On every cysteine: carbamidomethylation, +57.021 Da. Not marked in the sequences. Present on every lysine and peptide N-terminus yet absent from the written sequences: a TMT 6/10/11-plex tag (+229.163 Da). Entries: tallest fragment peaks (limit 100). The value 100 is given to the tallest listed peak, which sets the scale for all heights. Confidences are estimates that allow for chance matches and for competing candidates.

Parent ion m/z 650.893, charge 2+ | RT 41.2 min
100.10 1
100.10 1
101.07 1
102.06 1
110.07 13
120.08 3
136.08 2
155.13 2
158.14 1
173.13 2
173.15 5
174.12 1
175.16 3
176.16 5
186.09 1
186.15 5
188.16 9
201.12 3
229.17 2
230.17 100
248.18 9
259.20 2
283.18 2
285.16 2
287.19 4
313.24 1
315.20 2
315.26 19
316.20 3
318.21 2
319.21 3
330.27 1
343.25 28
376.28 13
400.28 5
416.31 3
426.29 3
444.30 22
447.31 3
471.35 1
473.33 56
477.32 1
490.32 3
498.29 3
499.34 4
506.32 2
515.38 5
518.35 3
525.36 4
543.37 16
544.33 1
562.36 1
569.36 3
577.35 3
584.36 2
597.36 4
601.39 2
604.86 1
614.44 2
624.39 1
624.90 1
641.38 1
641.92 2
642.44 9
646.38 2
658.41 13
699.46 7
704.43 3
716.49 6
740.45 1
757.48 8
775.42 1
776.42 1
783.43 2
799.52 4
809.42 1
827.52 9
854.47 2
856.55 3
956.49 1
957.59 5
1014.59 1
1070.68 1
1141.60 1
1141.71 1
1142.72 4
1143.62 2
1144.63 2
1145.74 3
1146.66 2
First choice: GPGGVWAAK - fairly high
Cleavages seen: 6 of 8
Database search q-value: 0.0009
Protein: Serum amyloid A-4 protein (SAA4, P35542)
Position in protein: 66-74
Taxon: Homo sapiens
Peak identities: y1 = 376.28 | y2 = 447.31 | y3 = 518.35 | y4 = 704.43 | y8 = 1014.59 | b1 = 287.19 | b4 = 498.29 | b5 = 597.36 | b6 = 783.43 | b7 = 854.47 | a1 = 259.20 | a5 = 569.36 | intact tag = 230.17

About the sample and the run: Source organism: Homo sapiens. Experimental condition: run type: fraction series; material: corneal stroma tissue (surgical lenticule); clinical group: myopia; tmt channels: low myopia (3 pools) and high myopia (3 pools); fraction: fraction 14. Peptides were produced with trypsin as the protease. The instrument was Q Exactive, and the fragmentation method was HCD.